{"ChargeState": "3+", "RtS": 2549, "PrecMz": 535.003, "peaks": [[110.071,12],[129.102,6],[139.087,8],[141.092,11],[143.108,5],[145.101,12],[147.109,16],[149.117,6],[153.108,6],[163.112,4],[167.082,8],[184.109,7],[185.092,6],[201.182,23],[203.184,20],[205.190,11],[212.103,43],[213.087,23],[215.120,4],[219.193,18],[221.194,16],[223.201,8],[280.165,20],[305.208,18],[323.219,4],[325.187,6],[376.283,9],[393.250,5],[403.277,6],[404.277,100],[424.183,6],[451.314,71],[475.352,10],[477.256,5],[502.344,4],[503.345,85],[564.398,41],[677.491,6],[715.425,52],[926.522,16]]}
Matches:
#1 (itraq8)-VVPDPNIIK(itraq8)	firm, 99%
Formula: C60[13C]14H127N17[15N]2O19
Theoretical neutral mass: 1601.9966 Da
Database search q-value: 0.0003
Order taken from the database: P3-D4, P5-N6
Identified fragments:
ion	m/z
y1	451.314
y2	564.398
b1	404.277
b2	503.345
b4	715.425
b6	926.522
a1	376.283
a2	475.352
internal PN-CO	184.109
internal PD-CO	185.092
internal PN	212.103
internal PD	213.087
internal PNI	325.187
whole tag	305.208

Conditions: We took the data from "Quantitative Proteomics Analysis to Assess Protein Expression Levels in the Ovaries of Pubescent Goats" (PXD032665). The sample was prepared from Capra hircus. Sample details: strain: Anhui white goat; material: ovary; itraq mix: prepubertal and pubertal ovaries. Protease for the digest: trypsin. Acquisition instrument: Q Exactive HF.